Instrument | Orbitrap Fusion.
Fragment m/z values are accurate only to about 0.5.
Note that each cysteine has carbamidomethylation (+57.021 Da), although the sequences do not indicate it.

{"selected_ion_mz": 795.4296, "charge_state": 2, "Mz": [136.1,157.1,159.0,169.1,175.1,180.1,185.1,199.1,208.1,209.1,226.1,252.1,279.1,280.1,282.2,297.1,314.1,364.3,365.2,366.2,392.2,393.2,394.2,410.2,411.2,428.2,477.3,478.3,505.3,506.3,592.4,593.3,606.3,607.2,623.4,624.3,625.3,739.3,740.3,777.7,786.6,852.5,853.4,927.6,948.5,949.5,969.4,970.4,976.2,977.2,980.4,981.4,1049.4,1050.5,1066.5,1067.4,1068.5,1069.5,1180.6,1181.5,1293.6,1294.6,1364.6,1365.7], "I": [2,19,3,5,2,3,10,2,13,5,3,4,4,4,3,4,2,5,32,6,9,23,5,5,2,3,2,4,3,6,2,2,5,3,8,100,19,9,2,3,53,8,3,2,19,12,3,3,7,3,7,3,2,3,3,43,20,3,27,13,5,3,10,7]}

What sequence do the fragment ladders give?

Since the precursor at m/z 795.4296 has charge 2+, its neutral mass is 1588.845 Da.

y ladder (C-terminus first), start = water + proton (19.018):
y? 185.1: +166.1 = an unassigned stretch
y? 314.1: +129.0 = E
y? 428.2: +114.1 = N
y? 624.3: +196.1 = possibly P + V (order not shown)
y? 739.3: +115.0 = D
y? 852.5: +113.2 = L/I
y? 980.4: +127.9 = K/Q
y? 1067.4: +87.0 = S
y? 1180.6: +113.2 = L/I
y? 1293.6: +113.0 = L/I
y? 1364.6: +71.0 = A
Gap between the last y ion and the whole peptide (MH+): 225.3 = possibly K/Q + P (order not shown)

Combined: [225.3 Da]ALLS(K/Q)LD[196.1 Da]NE[166.1 Da]. These steps give only the mass of each gap. Mass does not tell L from I, so L stands for either.

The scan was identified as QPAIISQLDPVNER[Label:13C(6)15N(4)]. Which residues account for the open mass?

225.3 = QP (calculated 225.111)
196.1 = PV (calculated 196.121)
166.1 = R[Label:13C(6)15N(4)] (calculated 166.109)
Total: 1588.845 Da calculated, 1588.845 Da from the precursor.

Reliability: very high
Peak annotations: y1 (185.1), y2 (314.1), y3 (428.2), y5 (624.3), y6 (739.3), y7 (852.5), y8 (980.4), y9 (1067.4), y10 (1180.6), y11 (1293.6), y12 (1364.6), b2 (226.1), y5-H2O (606.3), y9-H2O (1049.4), y9-NH3 (1050.5), b2-H2O (208.1), b3-H2O (279.1), b4-H2O (392.2), b4-NH3 (393.2), b5-H2O (505.3), b5-NH3 (506.3), b6-H2O (592.4), b6-NH3 (593.3), b9-H2O (948.5), prec-H2O++ (786.6), b4-NH3 isotope (394.2), y5 isotope (625.3), y6 isotope (740.3), y7 isotope (853.4), y8 isotope (981.4), y9 isotope (1068.5), y10 isotope (1181.5), y11 isotope (1294.6), y12 isotope (1365.7)